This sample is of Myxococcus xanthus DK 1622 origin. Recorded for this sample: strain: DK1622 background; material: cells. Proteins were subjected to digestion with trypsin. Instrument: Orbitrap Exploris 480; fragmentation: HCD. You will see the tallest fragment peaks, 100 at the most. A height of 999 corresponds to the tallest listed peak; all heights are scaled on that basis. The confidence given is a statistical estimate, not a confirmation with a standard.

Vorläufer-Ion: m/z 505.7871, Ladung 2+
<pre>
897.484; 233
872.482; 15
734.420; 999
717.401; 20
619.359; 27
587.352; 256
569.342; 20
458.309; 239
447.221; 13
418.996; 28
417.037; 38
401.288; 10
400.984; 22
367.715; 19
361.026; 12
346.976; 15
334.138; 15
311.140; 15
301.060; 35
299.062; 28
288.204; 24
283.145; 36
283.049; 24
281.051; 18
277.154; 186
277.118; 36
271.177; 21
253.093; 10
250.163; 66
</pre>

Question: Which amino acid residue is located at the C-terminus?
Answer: The residue is arginine (R).

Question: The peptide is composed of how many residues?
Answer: 8 residues long.

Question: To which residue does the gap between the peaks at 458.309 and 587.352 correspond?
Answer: The distance between the peaks is 129.043, which fits the residue mass of glutamate (E), 129.043.

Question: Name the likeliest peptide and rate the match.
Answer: LYFEGLIR
Confidence: high

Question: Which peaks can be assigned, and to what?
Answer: 288.204 y2, 401.288 y3, 458.309 y4, 587.352 y5, 734.420 y6, 367.715 y6²⁺, 897.484 y7, 277.154 b2, 271.177 y2-NH3, 569.342 y5-H2O, 717.401 y6-NH3, 277.118 internal-FE, 283.145 internal-YF-CO, 311.140 internal-YF, 334.138 internal-FEG, 447.221 internal-FEGL

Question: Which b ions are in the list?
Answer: b2.

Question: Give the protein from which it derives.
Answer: Response regulator (MXAN_2050, Q1DAP4), residues 303 to 310.

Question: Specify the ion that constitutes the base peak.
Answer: Identity of m/z 734.420: y6 - the last 6 residues (FEGLIR), charge 1+.